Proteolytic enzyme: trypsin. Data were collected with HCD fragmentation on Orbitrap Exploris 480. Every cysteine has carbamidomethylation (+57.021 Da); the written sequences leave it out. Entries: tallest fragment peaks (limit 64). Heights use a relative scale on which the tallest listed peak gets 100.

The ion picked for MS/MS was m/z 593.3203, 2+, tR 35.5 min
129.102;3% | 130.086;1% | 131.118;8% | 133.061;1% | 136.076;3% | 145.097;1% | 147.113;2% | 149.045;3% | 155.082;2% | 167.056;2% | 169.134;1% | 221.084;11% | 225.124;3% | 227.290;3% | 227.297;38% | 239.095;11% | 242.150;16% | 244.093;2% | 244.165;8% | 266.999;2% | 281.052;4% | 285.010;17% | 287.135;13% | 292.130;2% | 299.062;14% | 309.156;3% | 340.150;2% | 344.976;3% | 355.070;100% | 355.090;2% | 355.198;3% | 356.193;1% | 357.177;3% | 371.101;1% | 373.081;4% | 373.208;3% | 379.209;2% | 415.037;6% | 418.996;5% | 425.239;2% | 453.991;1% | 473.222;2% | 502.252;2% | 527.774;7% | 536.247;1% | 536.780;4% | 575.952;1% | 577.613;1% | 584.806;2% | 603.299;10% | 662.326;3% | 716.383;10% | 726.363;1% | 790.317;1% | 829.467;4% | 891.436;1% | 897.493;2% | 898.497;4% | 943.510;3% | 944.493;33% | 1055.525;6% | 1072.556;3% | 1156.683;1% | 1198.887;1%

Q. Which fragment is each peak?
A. 147.113 y(1) +K, 244.165 y(2) +P, 373.208 y(3) +E, 502.252 y(4) +E, 603.299 y(5) +T, 716.383 y(6) +L, 829.467 y(7) +I, 944.493 y(8) +N[Deamidated], 1072.556 y(9) +Q, 536.780 y(9)++, 242.150 b(2) +IQ, 357.177 b(3) +N[Deamidated], 129.102 y(1)-H2O, 130.086 y(1)-NH3, 355.198 y(3)-H2O, 1055.525 y(9)-NH3, 527.774 y(9)-H2O++, 225.124 b(2)-NH3, 340.150 b(3)-NH3, 584.806 p-NH3++, 473.222 int(LTEE)

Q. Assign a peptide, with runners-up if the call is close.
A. IQN[Deamidated]ILTEEPK
Est. probability: 99%
Close rivals: none

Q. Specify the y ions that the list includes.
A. y1, y2, y3, y4, y5, y6, y7, y8 and y9.

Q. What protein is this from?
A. Serum paraoxonase/arylesterase 1 (PON1, P27169), residues 307 to 316.

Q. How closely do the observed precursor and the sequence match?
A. theoretical_mz=593.3217; error=-2.4 ppm.

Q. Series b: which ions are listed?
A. b2 and b3.